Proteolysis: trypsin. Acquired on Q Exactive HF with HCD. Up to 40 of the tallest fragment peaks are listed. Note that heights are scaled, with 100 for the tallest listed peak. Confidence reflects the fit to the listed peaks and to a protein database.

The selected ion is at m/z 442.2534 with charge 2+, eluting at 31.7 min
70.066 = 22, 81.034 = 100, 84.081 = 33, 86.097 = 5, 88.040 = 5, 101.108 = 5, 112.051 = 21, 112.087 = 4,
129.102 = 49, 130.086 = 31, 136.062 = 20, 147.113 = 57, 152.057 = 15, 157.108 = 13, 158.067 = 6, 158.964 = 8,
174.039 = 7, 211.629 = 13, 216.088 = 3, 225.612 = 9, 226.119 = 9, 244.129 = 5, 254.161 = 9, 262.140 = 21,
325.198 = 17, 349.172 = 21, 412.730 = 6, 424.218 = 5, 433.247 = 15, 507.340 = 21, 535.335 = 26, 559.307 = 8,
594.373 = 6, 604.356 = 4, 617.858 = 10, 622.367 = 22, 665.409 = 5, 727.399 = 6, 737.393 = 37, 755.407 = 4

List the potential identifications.
RPAPISDK (confident, 99%)

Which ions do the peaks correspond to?
ion	m/z
P immonium	70.07
K-NH3 immonium	84.08
L/I immonium	86.10
D immonium	88.04
K immonium	101.11
R-NH3 immonium	112.09
y1-H2O	129.10
y1-NH3	130.09
y1	147.11
b4++	211.63
y2-H2O	244.13
b2	254.16
y2	262.14
b3	325.20
y3	349.17
precursor-H2O++	433.25
a5	507.34
b5	535.34
y5	559.31
a6	594.37
b6-H2O	604.36
b6	622.37
y7	727.40
b7	737.39